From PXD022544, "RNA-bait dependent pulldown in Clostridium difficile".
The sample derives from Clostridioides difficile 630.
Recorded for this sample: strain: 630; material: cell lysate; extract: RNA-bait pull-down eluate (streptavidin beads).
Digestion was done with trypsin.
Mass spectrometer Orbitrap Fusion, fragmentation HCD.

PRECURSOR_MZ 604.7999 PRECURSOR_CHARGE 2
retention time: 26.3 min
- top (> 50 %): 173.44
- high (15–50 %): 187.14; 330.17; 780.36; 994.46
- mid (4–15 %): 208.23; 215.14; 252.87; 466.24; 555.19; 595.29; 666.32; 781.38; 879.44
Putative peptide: TLDVNAEFSGR
Est. probability: 99%
Molecular formula: C51H81N15O19; Theoretical neutral mass: 1207.5833 Da; Precursor error: +1.6 ppm; Intensity explained: 53%; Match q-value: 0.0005; Source protein: lipoate--protein ligase (lplA, Q186L0); Position in protein: 108-118; Measured neutral mass: 1207.585 Da; Order taken from the database: T1-L2, F8-R11
Peak identities:
a(2)	187.14
b(2)	215.14
b(3)	330.17
y(4)	466.24
y(5)	595.29
y(6)	666.32
y(7)	780.36
y(8)	879.44
y(9)	994.46